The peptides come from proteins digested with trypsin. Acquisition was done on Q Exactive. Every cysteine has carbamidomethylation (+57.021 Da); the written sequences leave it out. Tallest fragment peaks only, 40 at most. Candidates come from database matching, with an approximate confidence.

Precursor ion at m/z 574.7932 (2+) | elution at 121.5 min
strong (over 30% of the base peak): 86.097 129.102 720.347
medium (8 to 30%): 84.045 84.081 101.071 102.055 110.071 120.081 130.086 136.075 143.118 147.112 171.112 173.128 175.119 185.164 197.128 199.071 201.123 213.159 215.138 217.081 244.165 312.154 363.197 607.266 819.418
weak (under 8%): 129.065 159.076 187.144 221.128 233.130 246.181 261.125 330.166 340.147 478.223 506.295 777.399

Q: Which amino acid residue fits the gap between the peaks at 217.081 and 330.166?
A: The gap equals 113.085 and corresponds to leucine or isoleucine (L/I), which has a residue mass of 113.084.

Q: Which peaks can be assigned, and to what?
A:
immonium E-H2O: 84.045
immonium L/I: 86.097
a1: 102.055
SL-CO internal: 173.128
y1: 175.119
LV-CO internal: 185.164
b2-H2O: 199.071
SL internal: 201.123
LV internal: 213.159
b2: 217.081
b3-H2O: 312.154
b3: 330.166
y3: 363.197
y4: 478.223
y5: 607.266
y6: 720.347
y7: 819.418

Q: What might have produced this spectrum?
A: ESLVLEDSTR, probability 0.99

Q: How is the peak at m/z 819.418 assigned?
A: The peak at m/z 819.418 is the ion y7, which here means the last 7 residues (VLEDSTR), charge 1+.

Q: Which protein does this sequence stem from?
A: Sarcoplasmic/endoplasmic reticulum calcium ATPase 2b isoform X1 (atp2a2b, A0ACD6B7I4), residues 572 to 581.

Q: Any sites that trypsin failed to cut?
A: None were missed.